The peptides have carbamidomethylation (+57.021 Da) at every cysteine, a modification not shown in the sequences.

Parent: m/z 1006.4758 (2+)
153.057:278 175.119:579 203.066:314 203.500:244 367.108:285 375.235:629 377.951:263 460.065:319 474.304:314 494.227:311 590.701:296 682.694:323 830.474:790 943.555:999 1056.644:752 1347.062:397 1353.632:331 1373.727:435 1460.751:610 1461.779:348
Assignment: FSDSDSDSDLLNELVSLR
Match confidence: highly likely, 90%
Elemental formula: C84H134N22O35 | Theoretical neutral mass: 2010.9382 Da | Error: -0.6 ppm | Explained intensity: 61% | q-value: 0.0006 | Termini: one end was not made by the enzyme | Stretches of unproven order: F1-D5, D7-D9, N12-L14, S16-L17
Annotation:
153.057 278 none
175.119 579 y1
203.066 314 internal SD
203.500 244 none
367.108 285 none
375.235 629 y3
377.951 263 none
460.065 319 none
474.304 314 y4
494.227 311 none
590.701 296 none
682.694 323 none
830.474 790 y7
943.555 999 y8
1056.644 752 y9
1347.062 397 none
1353.632 331 none
1373.727 435 y12
1460.751 610 y13
1461.779 348 none

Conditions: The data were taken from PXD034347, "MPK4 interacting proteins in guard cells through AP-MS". The biological source of the sample is Arabidopsis thaliana. The peptides come from proteins digested with trypsin. The fragmentation method was HCD, and the measurements were made on Q Exactive.